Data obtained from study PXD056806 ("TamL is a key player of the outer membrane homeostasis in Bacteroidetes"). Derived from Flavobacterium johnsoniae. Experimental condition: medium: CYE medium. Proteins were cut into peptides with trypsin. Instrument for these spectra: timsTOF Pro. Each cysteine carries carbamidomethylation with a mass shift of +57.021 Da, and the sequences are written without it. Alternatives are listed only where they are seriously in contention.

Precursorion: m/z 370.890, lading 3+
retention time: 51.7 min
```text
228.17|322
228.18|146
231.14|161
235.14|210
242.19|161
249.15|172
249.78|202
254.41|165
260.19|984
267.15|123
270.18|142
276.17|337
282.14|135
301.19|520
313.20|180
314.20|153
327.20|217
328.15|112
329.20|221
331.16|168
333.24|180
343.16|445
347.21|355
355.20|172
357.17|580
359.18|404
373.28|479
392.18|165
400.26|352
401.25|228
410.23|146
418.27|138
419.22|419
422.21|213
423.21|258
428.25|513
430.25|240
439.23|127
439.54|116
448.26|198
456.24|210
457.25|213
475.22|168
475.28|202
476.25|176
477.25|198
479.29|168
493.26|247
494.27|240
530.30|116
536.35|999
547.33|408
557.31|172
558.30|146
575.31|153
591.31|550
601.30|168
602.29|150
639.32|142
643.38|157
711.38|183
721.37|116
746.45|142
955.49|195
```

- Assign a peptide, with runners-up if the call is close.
  FKAEVYILK (0.99)

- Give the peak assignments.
  536.35  y4
260.19  y2
428.25  internal-KAEV
373.28  y3
547.33  a5
347.21  b3
276.17  b2
329.20  b3-H2O
448.26  a4
476.25  b4
557.31  b5-H2O
242.19  y2-H2O
575.31  b5
558.30  b5-NH3
746.45  y6-H2O
721.37  b6-NH3

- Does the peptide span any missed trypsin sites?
  Cleavage did not occur after K2; the total is 1.

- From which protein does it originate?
  Elongation factor Tu (tuf, A5FIJ9), residues 306 to 314.